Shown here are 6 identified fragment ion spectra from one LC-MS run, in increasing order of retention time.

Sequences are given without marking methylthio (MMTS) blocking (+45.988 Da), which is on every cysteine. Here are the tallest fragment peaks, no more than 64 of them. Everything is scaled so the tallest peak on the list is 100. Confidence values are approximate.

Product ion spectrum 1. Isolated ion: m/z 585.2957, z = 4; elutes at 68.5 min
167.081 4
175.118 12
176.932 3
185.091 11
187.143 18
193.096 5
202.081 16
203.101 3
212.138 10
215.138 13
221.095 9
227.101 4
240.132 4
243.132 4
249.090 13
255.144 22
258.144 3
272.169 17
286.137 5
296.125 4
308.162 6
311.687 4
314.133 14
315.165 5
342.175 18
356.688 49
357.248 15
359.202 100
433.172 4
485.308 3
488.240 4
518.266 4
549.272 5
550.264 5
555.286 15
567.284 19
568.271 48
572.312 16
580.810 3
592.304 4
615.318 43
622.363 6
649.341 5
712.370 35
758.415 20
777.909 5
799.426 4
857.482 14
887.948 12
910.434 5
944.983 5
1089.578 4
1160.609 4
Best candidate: M[Oxidation]TTTIGYGSLHAGSHSVHGAPLK
Probability: 90%
Labelled peaks: 357.248 y3 +PLK; 485.308 y5 +GA; 622.363 y6 +H; 311.687 y6^2; 1089.578 y11; 1160.609 y12 +A; 580.810 y12^2; 649.341 y13^2 +H; 777.909 y16^2 +GSL; 887.948 y18^2 +GY; 592.304 y18^3; 249.090 b2 +M[Oxidation]T; 185.091 b2-64; 286.137 b3-64; 433.172 b4-18; 221.095 a2

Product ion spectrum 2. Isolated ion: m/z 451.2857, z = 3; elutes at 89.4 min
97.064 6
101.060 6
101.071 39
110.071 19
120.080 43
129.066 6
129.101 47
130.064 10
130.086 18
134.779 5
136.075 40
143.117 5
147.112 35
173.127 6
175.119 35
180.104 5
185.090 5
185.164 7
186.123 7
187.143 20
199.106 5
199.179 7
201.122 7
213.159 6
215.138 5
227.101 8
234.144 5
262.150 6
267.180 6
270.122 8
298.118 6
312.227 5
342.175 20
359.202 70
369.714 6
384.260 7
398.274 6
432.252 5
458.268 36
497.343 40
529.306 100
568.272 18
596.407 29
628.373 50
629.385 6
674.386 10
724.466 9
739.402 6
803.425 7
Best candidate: GKVVLVQVAVPSR
Probability: 99%
Labelled peaks: 175.119 y1 +R; 262.150 y2 +S; 359.202 y3 +P; 180.104 y3^2; 458.268 y4 +V; 529.306 y5 +A; 628.373 y6 +V; 186.123 b2 +GK; 384.260 b4 +VV; 497.343 b5 +L; 596.407 b6 +V; 724.466 b7 +Q; 342.175 y3-17; 739.402 y7-17; 369.714 y7-18^2; 267.180 b3-18; 185.090 internal PS; 185.164 internal VL-28; 213.159 internal VL; 312.227 internal VVL; 101.071 imm(Q)

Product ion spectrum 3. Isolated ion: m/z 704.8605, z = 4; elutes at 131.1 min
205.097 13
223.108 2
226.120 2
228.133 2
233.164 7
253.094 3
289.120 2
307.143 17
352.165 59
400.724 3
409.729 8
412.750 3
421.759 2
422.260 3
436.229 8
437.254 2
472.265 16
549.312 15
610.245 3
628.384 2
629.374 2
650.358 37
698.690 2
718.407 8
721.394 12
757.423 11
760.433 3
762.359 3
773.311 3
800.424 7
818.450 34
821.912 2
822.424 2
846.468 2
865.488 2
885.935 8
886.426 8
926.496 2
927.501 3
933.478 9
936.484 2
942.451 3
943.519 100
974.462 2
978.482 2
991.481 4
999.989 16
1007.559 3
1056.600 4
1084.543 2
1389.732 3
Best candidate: RKTLEEINELYHDEIDPATLNFR
Probability: 90%
Labelled peaks: 436.229 y3 +NFR; 549.312 y4 +L; 650.358 y5 +T; 721.394 y6 +A; 818.450 y7 +P; 409.729 y7^2; 933.478 y8 +D; 757.423 b6; 1389.732 b11; 885.935 b14^2 +HDE; 999.989 b16^2 +ID; 400.724 y7-18^2; 991.481 b16-17^2

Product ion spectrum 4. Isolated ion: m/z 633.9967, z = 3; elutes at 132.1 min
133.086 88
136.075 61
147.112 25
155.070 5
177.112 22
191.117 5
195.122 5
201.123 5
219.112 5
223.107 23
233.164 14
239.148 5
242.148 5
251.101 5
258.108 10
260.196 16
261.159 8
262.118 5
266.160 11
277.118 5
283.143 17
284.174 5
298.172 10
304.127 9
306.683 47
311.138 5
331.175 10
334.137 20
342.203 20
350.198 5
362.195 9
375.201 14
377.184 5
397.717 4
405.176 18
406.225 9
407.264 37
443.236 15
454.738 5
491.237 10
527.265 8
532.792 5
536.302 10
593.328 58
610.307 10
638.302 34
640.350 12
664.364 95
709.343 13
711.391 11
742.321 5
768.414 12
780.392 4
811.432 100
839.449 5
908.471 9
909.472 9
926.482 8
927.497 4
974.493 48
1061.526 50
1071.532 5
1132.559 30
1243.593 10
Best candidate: HKNFLQASYFAGEFLK
Probability: 99%
Labelled peaks: 147.112 y1 +K; 260.196 y2 +L; 407.264 y3 +F; 536.302 y4 +E; 593.328 y5 +G; 664.364 y6 +A; 811.432 y7 +F; 974.493 y8 +Y; 1061.526 y9 +S; 1132.559 y10 +A; 266.160 b2 +HK; 527.265 b4 +NF; 640.350 b5 +L; 768.414 b6 +Q; 839.449 b7 +A; 926.482 b8 +S; 1243.593 y11-17; 362.195 b3-18; 908.471 b8-18; 454.738 b8-18^2; 1071.532 b9-18; 191.117 internal FA-28; 219.112 internal FA; 223.107 internal SY-28; 233.164 internal FL-28; 242.148 internal LQ; 251.101 internal SY; 258.108 internal AGE; 261.159 internal FL; 262.118 internal NF; 277.118 internal EF; 283.143 internal YF-28; 311.138 internal YF; 334.137 internal GEF; 375.201 internal NFL; 405.176 internal FAGE; 136.075 imm(Y); 909.472 b8-18 M+1

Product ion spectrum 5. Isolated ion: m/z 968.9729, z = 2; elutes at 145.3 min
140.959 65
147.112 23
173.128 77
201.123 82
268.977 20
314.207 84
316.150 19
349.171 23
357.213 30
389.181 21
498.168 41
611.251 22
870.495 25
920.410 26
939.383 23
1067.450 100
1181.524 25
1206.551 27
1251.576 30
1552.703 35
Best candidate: KLDSLEALGAVNDICSDK
Probability: 90%
Labelled peaks: 147.112 y1 +K; 349.171 y3 +SD; 498.168 y4 +C; 611.251 y5 +I; 939.383 y8 +VND; 1067.450 y10 +GA; 1251.576 y12 +AL; 357.213 b3 +KLD; 870.495 b8; 316.150 internal LDS

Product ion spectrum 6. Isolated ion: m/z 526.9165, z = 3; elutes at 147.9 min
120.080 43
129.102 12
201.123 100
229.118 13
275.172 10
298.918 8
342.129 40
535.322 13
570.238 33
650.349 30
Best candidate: DLPEDIDMDLFQK
Probability: 90%
Labelled peaks: 275.172 y2 +QK; 535.322 y4 +LF; 650.349 y5 +D; 229.118 b2 +DL; 570.238 b5 +PED; 129.102 y1-18; 201.123 a2; 342.129 internal PED; 120.080 imm(F)

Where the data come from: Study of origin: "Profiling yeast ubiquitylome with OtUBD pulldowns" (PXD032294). The material is from Saccharomyces cerevisiae. Experimental condition: material: whole cell lysate, affinity pulldown eluate; medium: YPD; time: mid-exponential phase. Peptides were generated by digestion with trypsin. Instrument = Q Exactive.